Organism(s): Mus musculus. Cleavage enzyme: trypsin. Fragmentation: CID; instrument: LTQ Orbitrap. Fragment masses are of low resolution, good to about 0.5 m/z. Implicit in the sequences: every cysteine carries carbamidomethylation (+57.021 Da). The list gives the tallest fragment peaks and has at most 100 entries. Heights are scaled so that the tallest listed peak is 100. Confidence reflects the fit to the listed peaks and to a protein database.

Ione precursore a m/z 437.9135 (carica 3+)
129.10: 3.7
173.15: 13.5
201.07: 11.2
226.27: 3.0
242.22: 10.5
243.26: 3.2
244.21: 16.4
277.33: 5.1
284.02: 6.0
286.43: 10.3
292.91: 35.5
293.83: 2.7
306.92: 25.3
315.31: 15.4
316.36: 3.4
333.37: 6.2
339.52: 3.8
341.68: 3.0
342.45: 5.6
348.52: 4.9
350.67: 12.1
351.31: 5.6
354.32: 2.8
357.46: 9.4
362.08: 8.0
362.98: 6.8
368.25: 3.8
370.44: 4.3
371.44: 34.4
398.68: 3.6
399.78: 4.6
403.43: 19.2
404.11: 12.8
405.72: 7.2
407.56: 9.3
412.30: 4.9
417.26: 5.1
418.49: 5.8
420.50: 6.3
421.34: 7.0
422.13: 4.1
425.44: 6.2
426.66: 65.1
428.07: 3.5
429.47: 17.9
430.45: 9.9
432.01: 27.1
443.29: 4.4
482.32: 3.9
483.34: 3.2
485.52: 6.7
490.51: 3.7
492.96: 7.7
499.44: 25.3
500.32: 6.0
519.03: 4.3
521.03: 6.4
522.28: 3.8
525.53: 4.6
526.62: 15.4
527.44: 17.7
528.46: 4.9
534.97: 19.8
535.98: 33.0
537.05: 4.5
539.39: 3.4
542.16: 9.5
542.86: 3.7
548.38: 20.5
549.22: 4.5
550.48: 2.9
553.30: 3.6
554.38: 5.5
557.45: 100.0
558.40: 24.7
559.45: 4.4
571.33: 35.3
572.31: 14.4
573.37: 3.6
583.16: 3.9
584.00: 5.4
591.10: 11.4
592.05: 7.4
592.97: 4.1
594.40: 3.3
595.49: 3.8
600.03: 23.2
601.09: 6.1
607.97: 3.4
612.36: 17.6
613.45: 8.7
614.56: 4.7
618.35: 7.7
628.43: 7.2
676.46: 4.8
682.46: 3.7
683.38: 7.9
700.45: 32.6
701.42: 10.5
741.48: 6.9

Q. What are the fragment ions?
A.
ion	m/z
y2+ +PK	244.21
y3+ +A	315.31
y4+ +Q	443.29
y5+ +Q	571.33
y5++	286.43
y6+ +E	700.45
y6++	350.67
y7++ +I	407.56
y9++ +QE	535.98
y10++ +K	600.03
b2+ +LK	242.22
b5+ +QEI	612.36
b5++	306.92
b6+ +E	741.48
b6++	371.44
b9++ +QQA	534.97
b4+ or b8++	499.44
prec-H2O+++	432.01
y5+ isotope	572.31
b5+ isotope	613.45
y6+ isotope	701.42

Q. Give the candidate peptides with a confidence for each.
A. LKQEIEQQAPK
Chance of being right: 99%
Close rivals: none close